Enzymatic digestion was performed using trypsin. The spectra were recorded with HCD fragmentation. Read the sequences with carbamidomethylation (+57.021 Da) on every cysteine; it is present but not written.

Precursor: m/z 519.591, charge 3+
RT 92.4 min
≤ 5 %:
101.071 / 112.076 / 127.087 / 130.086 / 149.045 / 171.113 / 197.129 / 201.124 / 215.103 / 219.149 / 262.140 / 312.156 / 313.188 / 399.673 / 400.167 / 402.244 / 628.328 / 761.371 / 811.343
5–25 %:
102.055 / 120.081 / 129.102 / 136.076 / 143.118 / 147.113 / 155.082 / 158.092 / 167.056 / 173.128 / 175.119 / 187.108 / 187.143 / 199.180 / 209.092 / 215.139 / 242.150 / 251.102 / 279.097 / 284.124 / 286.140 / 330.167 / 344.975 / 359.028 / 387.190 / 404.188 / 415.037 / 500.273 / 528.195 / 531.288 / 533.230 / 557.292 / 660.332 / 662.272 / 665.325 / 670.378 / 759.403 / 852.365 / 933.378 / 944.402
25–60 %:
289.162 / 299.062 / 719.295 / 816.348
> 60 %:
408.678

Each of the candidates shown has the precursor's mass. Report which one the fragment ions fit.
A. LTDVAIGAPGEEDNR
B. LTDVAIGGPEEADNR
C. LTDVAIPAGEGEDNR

Answer: A
The b and y ion matches total 13 for A, 8 for B and 9 for C.

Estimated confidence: 99%
Marked peaks: 408.68: y7^2; 816.35: y7; 719.30: y6; 289.16: y2; 175.12: y1; 500.27: b5; 662.27: y5; 533.23: y4; 102.06: immonium E; 944.40: y9; 155.08: internal PG; 215.14: b2; 187.14: a2; 528.20: internal PGEED; 158.09: y1-NH3; 284.12: internal PGE; 670.38: b7; 387.19: internal TDVA; 330.17: b3; 286.14: internal DVA; 187.11: internal DV-CO; 242.15: internal AIG; 404.19: y3; 143.12: internal VA-CO; 197.13: b2-H2O; 313.19: internal AIGA; 215.10: internal DV; 399.67: y7-H2O^2; 127.09: internal PG-CO; 312.16: b3-H2O; 171.11: internal VA; 400.17: y7-NH3^2